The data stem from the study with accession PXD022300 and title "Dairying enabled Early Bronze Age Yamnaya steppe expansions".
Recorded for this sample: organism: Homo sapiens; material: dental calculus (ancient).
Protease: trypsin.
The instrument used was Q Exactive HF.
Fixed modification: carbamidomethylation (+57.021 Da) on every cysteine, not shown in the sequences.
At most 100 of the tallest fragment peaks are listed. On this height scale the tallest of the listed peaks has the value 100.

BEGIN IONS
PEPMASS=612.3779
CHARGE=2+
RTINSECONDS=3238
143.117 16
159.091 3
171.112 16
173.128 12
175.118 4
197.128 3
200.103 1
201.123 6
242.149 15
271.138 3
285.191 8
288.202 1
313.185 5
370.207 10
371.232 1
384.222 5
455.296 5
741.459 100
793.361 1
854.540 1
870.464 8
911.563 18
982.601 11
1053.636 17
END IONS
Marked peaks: a2 143.117, b2 171.112, y1 175.118, int PV 197.128, int AAG 200.103, b3 242.149, a4 285.191, b4 313.185, b5 370.207, y7++ 371.232, y7 741.459, y8 854.540, y9 911.563, y10 982.601, y11 1053.636
Candidate peptides:
- AVAAGIPVVLASR, probability 99%
Modified residues: none | Chemical formula: C55H98N16O15 | Monoisotopic mass: 1222.7398 Da | Matched intensity: 83% | Bonds covered: 6 of 12 | Order not shown by the fragments: A1-V2, P7-S12